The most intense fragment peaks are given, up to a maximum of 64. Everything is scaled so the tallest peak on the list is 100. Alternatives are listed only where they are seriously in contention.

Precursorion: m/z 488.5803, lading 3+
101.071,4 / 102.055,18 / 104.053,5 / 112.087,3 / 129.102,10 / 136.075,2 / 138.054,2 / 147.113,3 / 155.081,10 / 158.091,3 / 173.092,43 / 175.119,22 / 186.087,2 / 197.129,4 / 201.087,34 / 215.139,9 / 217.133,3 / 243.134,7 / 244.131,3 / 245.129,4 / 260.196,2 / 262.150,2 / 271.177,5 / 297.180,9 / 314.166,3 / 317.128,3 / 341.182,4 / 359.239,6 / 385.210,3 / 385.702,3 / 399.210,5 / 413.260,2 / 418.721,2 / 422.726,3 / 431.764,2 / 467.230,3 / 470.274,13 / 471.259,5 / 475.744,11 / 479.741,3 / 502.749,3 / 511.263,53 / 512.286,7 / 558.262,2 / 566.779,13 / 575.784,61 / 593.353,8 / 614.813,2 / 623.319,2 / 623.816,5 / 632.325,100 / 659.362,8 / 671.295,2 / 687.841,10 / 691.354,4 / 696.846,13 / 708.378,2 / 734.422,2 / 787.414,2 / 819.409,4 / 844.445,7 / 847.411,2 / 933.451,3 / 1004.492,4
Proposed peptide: AELEANQDYVRR
Confidence in the match: near certain
Formula: C61H98N20O22
Theoretical neutral mass: 1462.7165 Da
Intensity explained: 77%
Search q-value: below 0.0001
Source protein: Tryptophan--tRNA ligase (trpS, B2ULC6)
Fragment matches:
ion	m/z
imm(Q)	101.071
imm(E)	102.055
imm(R-NH3)	112.087
imm(Y)	136.075
y1-NH3	158.091
a2	173.092
y1	175.119
int(AN)	186.087
b2	201.087
int(EL-CO)	215.139
int(EL)	243.134
y4 2+	297.180
y3-NH3	413.260
y6 2+	418.721
y7-NH3 2+	467.230
y7 2+	475.744
y8-NH3 2+	502.749
y8 2+	511.263
y9-H2O 2+	566.779
y9 2+	575.784
y4	593.353
y10-H2O 2+	623.319
y10-NH3 2+	623.816
y10 2+	632.325
y11-H2O 2+	687.841
y5-NH3	691.354
y11 2+	696.846
y5	708.378
y6-NH3	819.409
y7-NH3	933.451
y8-NH3	1004.492

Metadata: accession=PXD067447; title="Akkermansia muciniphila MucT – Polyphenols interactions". Organism: Akkermansia muciniphila ATCC BAA-835. Conditions of this sample: strain: MucT (ATCC BAA-835); material: cells; medium: basal medium; treatment: vehicle control; time: 12 h. Digest: trypsin. Instrument and fragmentation method: Orbitrap Exploris 480, HCD.